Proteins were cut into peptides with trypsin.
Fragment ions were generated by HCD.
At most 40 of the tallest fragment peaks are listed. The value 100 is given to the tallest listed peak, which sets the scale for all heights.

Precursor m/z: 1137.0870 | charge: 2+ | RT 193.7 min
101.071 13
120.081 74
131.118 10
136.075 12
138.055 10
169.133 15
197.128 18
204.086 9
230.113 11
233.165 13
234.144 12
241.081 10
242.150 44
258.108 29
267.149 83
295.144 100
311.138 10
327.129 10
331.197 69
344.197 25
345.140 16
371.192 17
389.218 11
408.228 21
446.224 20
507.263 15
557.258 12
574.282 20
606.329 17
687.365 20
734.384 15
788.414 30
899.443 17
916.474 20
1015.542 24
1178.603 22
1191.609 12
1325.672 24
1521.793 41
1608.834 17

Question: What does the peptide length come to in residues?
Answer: Number of residues: 19.

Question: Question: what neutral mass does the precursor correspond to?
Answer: Computed: 2272.159 Da. Method: (m/z − 1.00728) × 2.

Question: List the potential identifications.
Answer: FFLQESPVFYVQTLQDPSK
Confidence in the match: confident

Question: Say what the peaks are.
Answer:
y2: 234.144
y3: 331.197
y4: 446.224
y5: 574.282
y6: 687.365
y7: 788.414
y8: 916.474
y9: 1015.542
y10: 1178.603
y11: 1325.672
y13: 1521.793
y14: 1608.834
b2: 295.144
b3: 408.228
y5-17: 557.258
y8-17: 899.443
a2: 267.149
int. PV-28: 169.133
int. PV: 197.128
int. QT: 230.113
int. LQ: 242.150
int. QE: 258.108
int. FY: 311.138
int. QES-18: 327.129
int. PVF: 344.197
int. QES: 345.140
int. LQE: 371.192
int. FLQ: 389.218
int. PVFY: 507.263
int. PVFYV: 606.329
int. PVFYVQ: 734.384
Q immonium: 101.071
F immonium: 120.081
Y immonium: 136.075

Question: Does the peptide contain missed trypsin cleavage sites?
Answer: None were missed.